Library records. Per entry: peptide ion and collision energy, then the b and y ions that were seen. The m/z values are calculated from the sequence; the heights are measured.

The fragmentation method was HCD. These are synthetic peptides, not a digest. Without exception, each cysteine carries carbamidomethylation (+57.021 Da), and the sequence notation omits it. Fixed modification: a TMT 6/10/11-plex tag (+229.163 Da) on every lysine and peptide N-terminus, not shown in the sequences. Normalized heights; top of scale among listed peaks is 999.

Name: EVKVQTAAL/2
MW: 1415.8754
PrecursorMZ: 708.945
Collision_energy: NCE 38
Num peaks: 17
132.10 50 y1+
203.14 100 y2+
274.18 10 y3+
359.21 340 b1+
375.22 10 y4+
457.81 290 b4++
458.28 140 b2+
521.84 919 b5++
572.36 989 b6++
607.88 999 b7++
643.40 559 b8++
815.54 60 b3+
914.61 30 b4+
959.61 60 y7+
1042.67 40 b5+
1058.68 60 y8+
1143.71 10 b6+

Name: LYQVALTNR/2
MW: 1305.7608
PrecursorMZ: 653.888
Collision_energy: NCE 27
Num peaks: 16
175.12 569 y1+
289.16 60 y2+
343.25 999 b1+
390.21 100 y3+
503.29 90 y4+
506.32 370 b2+
574.33 290 y5+
634.38 420 b3+
673.40 240 y6+
733.44 420 b4+
801.46 280 y7+
804.48 539 b5+
917.57 380 b6+
964.52 689 y8+
1018.61 130 b7+
1132.66 150 b8+

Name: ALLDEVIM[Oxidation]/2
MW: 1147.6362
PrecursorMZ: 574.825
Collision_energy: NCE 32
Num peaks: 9
166.05 619 y1+
279.14 350 y2+
301.21 30 b1+
414.29 70 b2+
527.38 90 b3+
642.40 270 b4+
771.45 999 b5+
870.51 959 b6+
983.60 230 b7+

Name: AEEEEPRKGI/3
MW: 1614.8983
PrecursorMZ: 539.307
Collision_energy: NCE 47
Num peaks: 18
132.10 30 y1+
189.12 30 y2+
301.21 370 b1+
351.74 10 y4++
400.27 999 y5++
430.25 629 b2+
464.79 50 y6++
529.31 190 y7++
535.77 40 b7++
546.38 320 y3+
559.29 779 b3+
593.84 30 y8++
658.36 40 y9++
688.34 589 b4+
799.54 40 y5+
817.38 240 b5+
914.43 20 b6+
1070.53 10 b7+